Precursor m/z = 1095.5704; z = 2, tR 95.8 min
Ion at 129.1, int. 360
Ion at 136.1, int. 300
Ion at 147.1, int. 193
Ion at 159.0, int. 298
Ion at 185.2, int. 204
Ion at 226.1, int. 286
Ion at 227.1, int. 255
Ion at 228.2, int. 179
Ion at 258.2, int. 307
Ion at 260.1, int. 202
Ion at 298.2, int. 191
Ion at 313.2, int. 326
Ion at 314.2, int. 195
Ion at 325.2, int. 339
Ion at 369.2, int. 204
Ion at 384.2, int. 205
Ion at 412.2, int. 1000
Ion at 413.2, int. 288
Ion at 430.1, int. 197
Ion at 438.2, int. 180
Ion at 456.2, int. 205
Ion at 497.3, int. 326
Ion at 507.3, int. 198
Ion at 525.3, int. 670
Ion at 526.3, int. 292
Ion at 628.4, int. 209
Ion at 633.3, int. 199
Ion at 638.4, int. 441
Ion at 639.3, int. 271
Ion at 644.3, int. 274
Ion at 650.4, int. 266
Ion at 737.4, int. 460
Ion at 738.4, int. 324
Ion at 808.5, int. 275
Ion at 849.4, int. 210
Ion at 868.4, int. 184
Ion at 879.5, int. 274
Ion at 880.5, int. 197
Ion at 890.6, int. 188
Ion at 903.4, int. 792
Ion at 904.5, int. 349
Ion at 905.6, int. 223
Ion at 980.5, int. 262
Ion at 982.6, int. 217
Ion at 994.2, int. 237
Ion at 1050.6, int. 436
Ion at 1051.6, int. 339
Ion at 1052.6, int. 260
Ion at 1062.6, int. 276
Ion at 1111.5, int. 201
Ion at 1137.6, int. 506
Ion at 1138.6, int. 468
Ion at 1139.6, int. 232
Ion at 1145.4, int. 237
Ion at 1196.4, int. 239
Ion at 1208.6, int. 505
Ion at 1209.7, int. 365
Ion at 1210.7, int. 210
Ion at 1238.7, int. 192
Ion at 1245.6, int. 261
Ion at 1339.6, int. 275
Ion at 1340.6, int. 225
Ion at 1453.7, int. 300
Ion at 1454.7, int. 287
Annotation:
m/z 147.1: y1
m/z 260.1: y2
m/z 903.4: y9
m/z 1050.6: y10
m/z 1137.6: y11
m/z 1208.6: y12
m/z 1339.6: y13
m/z 1453.7: y14
m/z 185.2: b2
m/z 313.2: b3
m/z 412.2: b4
m/z 525.3: b5
m/z 638.4: b6
m/z 737.4: b7
m/z 982.6: b9
m/z 129.1: y1-H2O
m/z 507.3: b5-H2O
m/z 497.3: a5
m/z 384.2: a4 or y4-H2O
m/z 413.2: b4+i
m/z 526.3: b5+i
m/z 904.5: y9+i
m/z 1051.6: y10+i
m/z 1209.7: y12+i
m/z 1340.6: y13+i
m/z 1454.7: y14+i
Likeliest peptide: SPQVILVNMASFPECTAAAIK (99%)
Modifications: none; Formula: C97H160N24O29S2; Calculated monoisotopic mass: 2189.1224 Da; Mass error: +1.7 ppm; Bonds covered: 13 of 20; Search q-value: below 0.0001; From protein: Ribosome-recycling factor, mitochondrial (Mrrf, Q9D6S7); Protein positions: 140-160

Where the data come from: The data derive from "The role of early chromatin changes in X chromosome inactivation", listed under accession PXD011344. The sample was obtained from Mus musculus. Sample details: strain: TX1072 female embryonic stem cell line or derived clone; material: embryonic stem cell nuclear extract; extract: anti-FLAG immunoprecipitation, on-bead digest. The enzyme used for digestion was trypsin. Run on Orbitrap Fusion, fragmented with HCD. Fragments were measured at unit resolution, so match them within 0.5 m/z.